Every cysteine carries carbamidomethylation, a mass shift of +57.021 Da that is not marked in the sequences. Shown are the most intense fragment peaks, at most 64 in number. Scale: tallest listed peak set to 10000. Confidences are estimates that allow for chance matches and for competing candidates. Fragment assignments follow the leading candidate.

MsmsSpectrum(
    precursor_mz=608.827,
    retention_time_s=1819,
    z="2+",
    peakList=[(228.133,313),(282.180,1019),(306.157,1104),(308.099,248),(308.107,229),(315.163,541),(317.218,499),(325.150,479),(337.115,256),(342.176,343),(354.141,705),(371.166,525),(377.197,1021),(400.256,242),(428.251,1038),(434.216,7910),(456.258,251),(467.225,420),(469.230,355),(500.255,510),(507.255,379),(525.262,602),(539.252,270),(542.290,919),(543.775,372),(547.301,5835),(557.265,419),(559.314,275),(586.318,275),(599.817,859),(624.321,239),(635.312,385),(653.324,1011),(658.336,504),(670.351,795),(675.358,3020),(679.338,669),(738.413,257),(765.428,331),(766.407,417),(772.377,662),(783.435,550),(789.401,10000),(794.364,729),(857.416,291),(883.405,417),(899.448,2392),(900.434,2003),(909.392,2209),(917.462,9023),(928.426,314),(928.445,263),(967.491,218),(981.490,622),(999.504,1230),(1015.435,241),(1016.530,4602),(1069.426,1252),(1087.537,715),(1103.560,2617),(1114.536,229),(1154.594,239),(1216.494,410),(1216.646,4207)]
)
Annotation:
m/z 306.157: y(2) +MR
m/z 377.197: y(3) +A
m/z 434.216: y(4) +G
m/z 547.301: y(5) +L
m/z 675.358: y(6) +Q
m/z 789.401: y(7) +N
m/z 917.462: y(8) +Q
m/z 1016.530: y(9) +V
m/z 1103.560: y(10) +S
m/z 428.251: b(4)
m/z 542.290: b(5) +N
m/z 670.351: b(6) +Q
m/z 783.435: b(7) +L
m/z 658.336: y(6)-NH3
m/z 772.377: y(7)-NH3
m/z 900.434: y(8)-NH3
m/z 999.504: y(9)-NH3
m/z 500.255: y(9)-NH3²⁺
m/z 543.775: y(10)-NH3²⁺
m/z 282.180: b(3)-H2O
m/z 525.262: b(5)-NH3
m/z 653.324: b(6)-NH3
m/z 765.428: b(7)-H2O
m/z 766.407: b(7)-NH3
m/z 400.256: a(4)
m/z 599.817: precursor-H2O²⁺
m/z 1216.646: precursor
m/z 228.133: int(VQ)
m/z 315.163: int(SVQ)
m/z 342.176: int(VQN)
m/z 371.166: int(QNQ)
Best hit: LSVQNQLGAMR
Estimated probability: 99%
Explained intensity: 79%
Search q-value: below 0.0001
Source protein: TonB-dependent receptor (CCNA_00451, A0A0H3C3S0)
Protein positions: 626-636
Observed mass: 1215.639 Da
Stretches of unproven order: M10-R11
Probably mixed in: FCDDFEVER, charge 2, m/z 608.75; its peaks: b(2) 308.107, y(5) 679.338, y(6) 794.364, y(7) 909.392, y(8) 1069.426

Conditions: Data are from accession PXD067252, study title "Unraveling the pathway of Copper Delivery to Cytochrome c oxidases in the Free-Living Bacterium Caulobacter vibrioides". Source species: Caulobacter vibrioides NA1000. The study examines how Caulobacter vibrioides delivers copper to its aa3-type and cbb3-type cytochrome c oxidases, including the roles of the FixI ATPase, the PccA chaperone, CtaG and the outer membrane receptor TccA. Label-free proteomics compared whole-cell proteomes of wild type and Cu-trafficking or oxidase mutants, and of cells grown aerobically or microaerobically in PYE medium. Conditions of this sample: strain: NA1000; material: whole cells. Digest: trypsin. Spectrometer: timsTOF Pro.